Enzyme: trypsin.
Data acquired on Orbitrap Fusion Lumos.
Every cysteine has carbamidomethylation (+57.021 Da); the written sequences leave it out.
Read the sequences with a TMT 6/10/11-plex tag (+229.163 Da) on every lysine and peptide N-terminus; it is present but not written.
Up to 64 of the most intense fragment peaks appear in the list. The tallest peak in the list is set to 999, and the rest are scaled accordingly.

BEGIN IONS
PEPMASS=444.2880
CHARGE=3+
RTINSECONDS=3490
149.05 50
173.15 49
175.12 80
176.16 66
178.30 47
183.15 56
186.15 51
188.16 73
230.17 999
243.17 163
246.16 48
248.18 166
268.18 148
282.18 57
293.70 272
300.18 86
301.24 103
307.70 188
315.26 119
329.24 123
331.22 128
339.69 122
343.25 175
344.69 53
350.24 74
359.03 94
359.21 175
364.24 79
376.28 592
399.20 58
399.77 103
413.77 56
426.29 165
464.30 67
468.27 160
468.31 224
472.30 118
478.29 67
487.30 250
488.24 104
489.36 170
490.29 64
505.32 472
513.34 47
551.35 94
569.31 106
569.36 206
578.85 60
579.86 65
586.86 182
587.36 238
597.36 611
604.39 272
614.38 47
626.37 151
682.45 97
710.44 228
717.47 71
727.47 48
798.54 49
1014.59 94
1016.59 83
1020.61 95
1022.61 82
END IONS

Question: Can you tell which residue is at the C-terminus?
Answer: Lysine (K).

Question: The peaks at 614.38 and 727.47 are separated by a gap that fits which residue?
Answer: Observed difference: 113.09. Matching residue: leucine or isoleucine (L/I). Residue mass: 113.08.

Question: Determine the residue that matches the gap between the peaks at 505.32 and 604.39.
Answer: The distance between the peaks is 99.07, which fits the residue mass of valine (V), 99.07.

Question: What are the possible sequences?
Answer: VREIVEK
How sure: confident, 98%

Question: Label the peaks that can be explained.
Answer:
230.17: tag ion
243.17: b2^2
301.24: a1
307.70: b3^2
329.24: b1
364.24: b4^2
376.28: y1
413.77: b5^2
468.31: b2-NH3
478.29: b6^2
505.32: y2
587.36: y3-NH3
597.36: b3-NH3
604.39: y3
614.38: b3
710.44: b4-NH3
717.47: y4
727.47: b4

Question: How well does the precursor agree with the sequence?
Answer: Error +2.7 ppm vs. calculated m/z 444.2868.

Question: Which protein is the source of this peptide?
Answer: Plastin-1 (Pls1, Q3V0K9), residues 52 to 58 (other genes whose proteins hold it: 1).

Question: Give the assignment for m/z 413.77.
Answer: The ion b5^2 accounts for m/z 413.77: the first 5 residues (VREIV), charge 2+.

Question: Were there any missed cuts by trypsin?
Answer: 1 (after R2).